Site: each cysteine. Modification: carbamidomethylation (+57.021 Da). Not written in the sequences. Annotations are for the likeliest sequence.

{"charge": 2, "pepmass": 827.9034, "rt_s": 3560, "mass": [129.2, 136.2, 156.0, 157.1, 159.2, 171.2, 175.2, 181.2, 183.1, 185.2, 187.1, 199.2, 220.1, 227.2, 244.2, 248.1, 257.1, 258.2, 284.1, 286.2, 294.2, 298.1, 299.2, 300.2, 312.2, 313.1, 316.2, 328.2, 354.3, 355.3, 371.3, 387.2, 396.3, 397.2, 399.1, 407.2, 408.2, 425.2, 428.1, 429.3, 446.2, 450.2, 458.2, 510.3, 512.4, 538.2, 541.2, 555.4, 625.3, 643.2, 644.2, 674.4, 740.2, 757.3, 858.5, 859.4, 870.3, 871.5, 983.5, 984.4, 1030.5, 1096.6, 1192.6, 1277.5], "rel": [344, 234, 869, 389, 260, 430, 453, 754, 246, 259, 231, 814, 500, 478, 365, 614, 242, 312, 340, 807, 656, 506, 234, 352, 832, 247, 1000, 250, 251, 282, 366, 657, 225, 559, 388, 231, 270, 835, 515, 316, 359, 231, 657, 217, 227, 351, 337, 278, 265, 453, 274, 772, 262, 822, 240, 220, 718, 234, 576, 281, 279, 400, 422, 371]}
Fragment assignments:
| m/z | ion |
|---|---|
| 156.0 | y1 |
| 316.2 | y2 |
| 387.2 | y3 |
| 458.2 | y4 |
| 643.2 | y6 |
| 757.3 | y7 |
| 870.3 | y8 |
| 983.5 | y9 |
| 1096.6 | y10 |
| 248.1 | b2 |
| 446.2 | b4 |
| 298.1 | y2-H2O |
| 625.3 | y6-H2O |
| 740.2 | y7-NH3 |
| 428.1 | b4-H2O |
| 541.2 | b5-H2O |
| 220.1 | a2 |
| 871.5 | y8 isotope |
| 984.4 | y9 isotope |
Sequences that fit:
1) CSPTLLLLNGQAACH	0.99
Cleavages seen: 11 of 14
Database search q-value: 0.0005
Protein match: Coatomer subunit epsilon (COPE, O14579)
Residues: 212-226
Measured neutral mass: 1653.792 Da
Termini: one end was not made by the enzyme
Residues whose order the peaks leave open: C1-S2, P3-T4, G10-Q11

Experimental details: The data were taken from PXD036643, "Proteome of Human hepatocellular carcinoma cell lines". Taxonomy: Homo sapiens. Conditions of this sample: run type: fraction series; strain: HCCLM3; material: cultured cells; health: hepatocellular carcinoma; medium: DMEM with 10% fetal bovine serum; extract: whole-cell lysate tryptic peptides, high-pH reversed-phase fractionated; fraction: 6. Enzymatic digestion was performed using trypsin. Precursors were fragmented using HCD; instrument: Q Exactive HF. MS2 resolution: low (0.5 m/z tolerance).